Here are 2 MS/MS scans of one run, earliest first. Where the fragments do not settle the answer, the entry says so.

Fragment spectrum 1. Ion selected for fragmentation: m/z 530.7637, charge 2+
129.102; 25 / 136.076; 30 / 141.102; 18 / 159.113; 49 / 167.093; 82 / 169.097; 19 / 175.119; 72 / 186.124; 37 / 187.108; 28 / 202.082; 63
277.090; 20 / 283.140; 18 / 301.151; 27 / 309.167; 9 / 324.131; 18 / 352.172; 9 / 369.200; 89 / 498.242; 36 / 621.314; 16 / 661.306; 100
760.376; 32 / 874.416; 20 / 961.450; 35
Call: VSNVYEH[+57.0215]R - 0.75
Labelled peaks: y4 (661.306), y2 (369.200), y1 (175.119), int. SN (202.082), a2 (159.113), y3 (498.242), y7 (961.450), y5 (760.376), imm Y (136.076), b2 (187.108), b3 (301.151), y6 (874.416), b2-H2O (169.097), int. EH[+57.0215] (324.131), b3-H2O (283.140), y2-NH3 (352.172)

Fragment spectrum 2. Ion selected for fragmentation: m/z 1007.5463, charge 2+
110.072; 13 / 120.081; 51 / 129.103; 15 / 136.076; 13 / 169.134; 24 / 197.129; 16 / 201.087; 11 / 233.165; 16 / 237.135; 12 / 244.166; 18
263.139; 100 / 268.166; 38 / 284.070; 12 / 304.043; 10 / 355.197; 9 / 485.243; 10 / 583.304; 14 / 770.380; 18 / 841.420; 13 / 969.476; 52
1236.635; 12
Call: HVSLEGFAQPVAVFLGVPF - 0.90
Monoisotopic mass: 2013.0724 Da; Error: +2.8 ppm; Intensity explained: 78%
Labelled peaks: y2 (263.139), b9 (969.476), imm F (120.081), int. PVA (268.166), int. PV-CO (169.134), b7 (770.380), int. PV (197.129), b11^2 (583.304), b8 (841.420), imm H (110.072), b12 (1236.635), b2 (237.135), b9^2 (485.243)

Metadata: Material from Equus caballus was analysed. Sample conditions: material: synovial fluid; extract: native (no depletion). The proteins underwent trypsin digestion. Spectra were acquired on Q Exactive.